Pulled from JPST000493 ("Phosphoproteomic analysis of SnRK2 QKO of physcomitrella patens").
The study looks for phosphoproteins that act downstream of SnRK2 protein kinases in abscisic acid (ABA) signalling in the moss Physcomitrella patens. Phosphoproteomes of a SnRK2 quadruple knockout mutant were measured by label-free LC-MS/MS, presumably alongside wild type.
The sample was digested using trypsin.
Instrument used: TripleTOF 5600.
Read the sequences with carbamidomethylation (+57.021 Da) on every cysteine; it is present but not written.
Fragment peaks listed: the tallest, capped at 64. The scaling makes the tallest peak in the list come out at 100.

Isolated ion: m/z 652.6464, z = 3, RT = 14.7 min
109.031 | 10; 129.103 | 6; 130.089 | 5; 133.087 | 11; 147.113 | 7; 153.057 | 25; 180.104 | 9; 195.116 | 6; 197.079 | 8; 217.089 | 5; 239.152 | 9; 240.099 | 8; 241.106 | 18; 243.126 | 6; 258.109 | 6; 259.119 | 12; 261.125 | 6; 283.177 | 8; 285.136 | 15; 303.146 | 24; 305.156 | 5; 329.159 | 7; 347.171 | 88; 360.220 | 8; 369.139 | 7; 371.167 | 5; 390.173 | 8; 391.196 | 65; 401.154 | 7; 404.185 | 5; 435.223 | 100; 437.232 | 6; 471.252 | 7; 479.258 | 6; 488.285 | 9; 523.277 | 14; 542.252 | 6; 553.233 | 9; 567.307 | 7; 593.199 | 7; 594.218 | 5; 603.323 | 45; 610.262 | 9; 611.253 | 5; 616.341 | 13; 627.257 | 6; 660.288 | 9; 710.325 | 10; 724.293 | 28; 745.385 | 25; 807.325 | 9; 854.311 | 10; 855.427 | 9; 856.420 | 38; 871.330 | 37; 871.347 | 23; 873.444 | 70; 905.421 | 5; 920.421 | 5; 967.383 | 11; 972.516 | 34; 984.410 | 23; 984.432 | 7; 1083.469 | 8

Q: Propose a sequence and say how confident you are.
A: LM(ox)EYGNM(ox)LVQEQQNVK
Probability: 99%
Other contenders: n/a

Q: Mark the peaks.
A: y1 147.113; y3 360.220; y4 488.285; y5 616.341; y6 745.385; y7 873.444; y7++ 437.232; y8 972.516; b2 261.125; b3 390.173; b4 553.233; b5 610.262; b6 724.293; b7 871.330; b8 984.410; b9 1083.469; y1-H2O 129.103; y4-NH3 471.252; y7-H2O 855.427; y7-NH3 856.420; b7-NH3 854.311; b8-CH4SO 920.421; b8-NH3 967.383; internal QQN 371.167

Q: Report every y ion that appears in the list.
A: y1, y3, y4, y5, y6, y7 and y8.

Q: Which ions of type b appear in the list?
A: b2, b3, b4, b5, b6, b7, b8 and b9.